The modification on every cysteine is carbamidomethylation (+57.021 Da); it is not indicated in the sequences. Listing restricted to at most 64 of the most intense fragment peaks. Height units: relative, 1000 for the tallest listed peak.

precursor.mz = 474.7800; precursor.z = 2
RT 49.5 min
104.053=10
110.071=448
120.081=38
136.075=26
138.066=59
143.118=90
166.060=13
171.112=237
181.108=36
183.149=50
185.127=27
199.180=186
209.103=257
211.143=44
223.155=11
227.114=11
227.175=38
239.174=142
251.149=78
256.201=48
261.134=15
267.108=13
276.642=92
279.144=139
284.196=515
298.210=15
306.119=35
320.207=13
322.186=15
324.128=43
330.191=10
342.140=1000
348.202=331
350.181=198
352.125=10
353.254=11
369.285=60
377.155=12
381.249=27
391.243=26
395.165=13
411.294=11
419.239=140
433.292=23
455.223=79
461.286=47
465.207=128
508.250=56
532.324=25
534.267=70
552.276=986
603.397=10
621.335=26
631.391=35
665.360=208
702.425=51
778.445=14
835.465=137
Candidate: LGLIPIHAD [confident]
Mods: none | Cleavages seen: 6 of 8 | From protein: DNA-directed RNA polymerases I and III subunit RPAC1 (POLR1C, O15160) | Position in protein: 110-118 | Taxon: Homo sapiens
Peak annotations: 110.071: immonium H, 143.118: a2, 171.112: b2, 181.108: int(HA-CO), 183.149: int(IP-CO), 199.180: int(LI-CO), 209.103: int(HA), 211.143: int(IP), 223.155: int(IH-CO), 227.175: int(LI), 251.149: int(IH), 256.201: a3, 276.642: y5++, 284.196: b3, 322.186: int(IHA), 324.128: y3-H2O, 342.140: y3, 348.202: int(PIH), 381.249: int(GLIP), 419.239: int(PIHA), 455.223: y4, 461.286: int(IPIH), 534.267: y5-H2O, 552.276: y5, 665.360: y6, 778.445: y7, 835.465: y8

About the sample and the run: The specimen is from Homo sapiens. The sample: strain: HEK293; material: cells; extract: total proteome; method: SILAC labelling; fraction: 05. The experiment used HCD for fragmentation.